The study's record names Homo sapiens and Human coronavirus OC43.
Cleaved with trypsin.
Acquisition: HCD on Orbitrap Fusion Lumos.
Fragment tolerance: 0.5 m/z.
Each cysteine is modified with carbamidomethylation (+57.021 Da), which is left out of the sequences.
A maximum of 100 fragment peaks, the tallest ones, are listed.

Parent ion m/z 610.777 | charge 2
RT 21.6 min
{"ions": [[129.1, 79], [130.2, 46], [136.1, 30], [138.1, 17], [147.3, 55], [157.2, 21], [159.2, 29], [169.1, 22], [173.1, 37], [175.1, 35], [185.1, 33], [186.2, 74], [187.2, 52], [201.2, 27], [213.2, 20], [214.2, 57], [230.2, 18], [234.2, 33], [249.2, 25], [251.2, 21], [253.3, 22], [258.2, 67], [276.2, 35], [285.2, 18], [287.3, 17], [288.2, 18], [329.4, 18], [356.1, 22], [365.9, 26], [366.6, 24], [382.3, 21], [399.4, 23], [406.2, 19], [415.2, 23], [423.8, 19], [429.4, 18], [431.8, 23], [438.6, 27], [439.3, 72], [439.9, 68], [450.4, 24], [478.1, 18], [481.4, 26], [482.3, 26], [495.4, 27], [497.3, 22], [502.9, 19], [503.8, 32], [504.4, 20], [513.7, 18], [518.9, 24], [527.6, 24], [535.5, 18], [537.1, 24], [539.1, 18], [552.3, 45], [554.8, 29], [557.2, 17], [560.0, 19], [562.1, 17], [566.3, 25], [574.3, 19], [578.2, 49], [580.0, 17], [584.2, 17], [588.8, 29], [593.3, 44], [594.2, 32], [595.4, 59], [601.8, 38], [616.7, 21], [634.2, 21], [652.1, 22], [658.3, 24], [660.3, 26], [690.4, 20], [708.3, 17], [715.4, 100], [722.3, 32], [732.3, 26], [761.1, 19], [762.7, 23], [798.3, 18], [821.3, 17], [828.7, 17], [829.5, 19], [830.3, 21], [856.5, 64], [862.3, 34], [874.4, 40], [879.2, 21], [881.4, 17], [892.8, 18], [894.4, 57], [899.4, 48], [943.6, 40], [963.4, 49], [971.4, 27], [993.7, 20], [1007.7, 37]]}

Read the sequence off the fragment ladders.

A neutral mass of 1219.539 Da follows from the precursor at m/z 610.777 with charge 2+.

y series, C-terminal residue first, counted from water plus a proton (19.018):
y1 147.3: +128.3 = K/Q
y2 276.2: +128.9 = E
y3 439.3: +163.1 = Y
y4 552.3: +113.0 = L/I
y5 715.4: +163.1 = Y
y6 862.3: +146.9 = maybe F, or M(+15.99)
y7 963.4: +101.1 = T
Between the last y ion and the whole peptide (MH+): 257.1 = a gap that fits A + W, or C(+57.02) + P, or E + K/Q, or R + T (order open)

For the b series, read from the N-terminus and start from a proton (1.007):
b ion 129.1: +128.1 = a gap that fits K/Q, or A + G (order open)
b ion 258.2: +129.1 = E

Result: [128.1 Da]ET[146.9 Da]YLYE(K/Q), incomplete where a mass is shown. Mass does not tell L from I, so L stands for either.

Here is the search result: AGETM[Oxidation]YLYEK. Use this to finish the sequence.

- AG: calculated 128.059, observed 128.1
- M[Oxidation]: calculated 147.035, observed 146.9
The whole peptide comes to 1219.543 Da, against 1219.539 measured.

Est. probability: 99%
Interpreted peaks: {"129.1": "b2", "136.1": "Imm-Y", "147.3": "y1", "230.2": "a3", "258.2": "b3", "276.2": "y2", "431.8": "y6^2+", "439.3": "y3", "552.3": "y4", "601.8": "parent-H2O^2+", "715.4": "y5", "862.3": "y6", "963.4": "y7"}